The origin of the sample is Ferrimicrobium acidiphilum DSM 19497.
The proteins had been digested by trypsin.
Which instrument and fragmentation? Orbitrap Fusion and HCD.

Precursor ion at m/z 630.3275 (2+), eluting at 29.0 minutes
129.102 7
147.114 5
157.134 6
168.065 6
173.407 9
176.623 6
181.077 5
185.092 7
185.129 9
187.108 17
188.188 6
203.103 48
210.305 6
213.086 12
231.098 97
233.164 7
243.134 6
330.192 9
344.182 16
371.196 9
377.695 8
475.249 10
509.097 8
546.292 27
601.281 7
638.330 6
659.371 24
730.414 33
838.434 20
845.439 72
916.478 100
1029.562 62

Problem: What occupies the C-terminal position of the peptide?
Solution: K, lysine.

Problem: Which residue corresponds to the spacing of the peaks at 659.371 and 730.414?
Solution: gap=71.043; residue=alanine (A); residue mass=71.037

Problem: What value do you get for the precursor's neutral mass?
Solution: Neutral mass = 2 × (m/z − 1.00728) = 1258.640 Da.

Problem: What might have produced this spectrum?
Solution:
* TEIADAIAEQAK (confidence 99%)

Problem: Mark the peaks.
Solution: y1 (147.114); y4 (475.249); y5 (546.292); y6 (659.371); y6^2 (330.192); y7 (730.414); y8 (845.439); y9 (916.478); y10 (1029.562); b2 (231.098); b3 (344.182); b6 (601.281); y1-H2O (129.102); b2-H2O (213.086); a2 (203.103); int(IA-CO) (157.134); int(IA) (185.129); int(EI) (243.134); int(IADA) (371.196)

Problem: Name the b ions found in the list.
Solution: b2, b3 and b6.